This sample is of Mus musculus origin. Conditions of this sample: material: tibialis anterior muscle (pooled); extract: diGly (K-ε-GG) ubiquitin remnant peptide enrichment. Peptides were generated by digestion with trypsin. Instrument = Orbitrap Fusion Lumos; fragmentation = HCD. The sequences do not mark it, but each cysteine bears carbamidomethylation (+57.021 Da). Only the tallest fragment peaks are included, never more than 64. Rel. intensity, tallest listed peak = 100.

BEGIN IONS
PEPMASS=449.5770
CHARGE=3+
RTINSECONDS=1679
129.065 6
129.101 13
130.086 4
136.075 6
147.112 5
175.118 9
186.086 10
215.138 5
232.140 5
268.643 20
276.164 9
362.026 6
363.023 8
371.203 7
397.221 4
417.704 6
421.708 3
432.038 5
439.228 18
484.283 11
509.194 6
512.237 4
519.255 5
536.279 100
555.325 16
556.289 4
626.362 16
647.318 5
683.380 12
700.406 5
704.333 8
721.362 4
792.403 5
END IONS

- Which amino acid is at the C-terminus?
  Arginine, R.

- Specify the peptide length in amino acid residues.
  The peptide is 11 residues long.

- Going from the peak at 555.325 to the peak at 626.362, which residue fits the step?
  Difference 71.037, in line with alanine (A) (residue mass 71.037).

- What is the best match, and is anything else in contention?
  K[GG]QLAAGQPYTR (99%)

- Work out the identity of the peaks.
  {"175.118": "y1", "276.164": "y2", "439.228": "y3", "536.279": "y4", "268.643": "y4++", "721.362": "y6", "792.403": "y7", "371.203": "b2", "484.283": "b3", "555.325": "b4", "626.362": "b5", "683.380": "b6", "519.255": "y4-NH3", "647.318": "y5-NH3", "704.333": "y6-NH3", "397.221": "b7-H2O++", "129.065": "int. AG", "186.086": "int. GQ", "136.075": "Y immonium"}

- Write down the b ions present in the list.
  b2, b3, b4, b5 and b6.

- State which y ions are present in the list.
  y1, y2, y3, y4, y6 and y7.

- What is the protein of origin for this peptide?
  Cullin-associated NEDD8-dissociated protein 2 (Cand2, Q6ZQ73), residues 976 to 986.

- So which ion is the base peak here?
  Ion: y4. m/z: 536.279. Corresponds to the last 4 residues (PYTR), charge 1+.